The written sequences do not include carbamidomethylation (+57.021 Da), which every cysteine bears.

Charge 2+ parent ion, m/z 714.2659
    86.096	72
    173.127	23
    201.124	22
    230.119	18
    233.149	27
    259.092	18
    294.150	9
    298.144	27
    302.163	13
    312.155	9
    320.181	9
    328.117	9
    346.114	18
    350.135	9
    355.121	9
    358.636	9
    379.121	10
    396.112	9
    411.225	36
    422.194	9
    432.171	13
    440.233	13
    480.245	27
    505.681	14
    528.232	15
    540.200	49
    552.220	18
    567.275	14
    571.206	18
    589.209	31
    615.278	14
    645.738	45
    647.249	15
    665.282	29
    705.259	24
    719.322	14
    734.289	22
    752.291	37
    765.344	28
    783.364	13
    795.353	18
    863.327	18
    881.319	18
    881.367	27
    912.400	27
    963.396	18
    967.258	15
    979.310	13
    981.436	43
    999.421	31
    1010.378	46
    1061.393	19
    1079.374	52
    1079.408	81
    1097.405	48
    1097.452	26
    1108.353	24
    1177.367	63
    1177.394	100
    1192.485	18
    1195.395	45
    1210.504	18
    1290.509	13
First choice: none found

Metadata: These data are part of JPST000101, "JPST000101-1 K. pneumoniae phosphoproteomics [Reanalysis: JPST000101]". The sample was taken from Klebsiella pneumoniae. Phosphoproteomics of bacteria using a phosphopeptide enrichment protocol designed to identify over 1000 phosphopeptides from a single bacterial sample, used to define serine/threonine phosphorylation motifs. Sample conditions: extract: phosphopeptide enrichment. Peptides were produced with trypsin as the protease. Mass spectrometer used: TripleTOF 5600.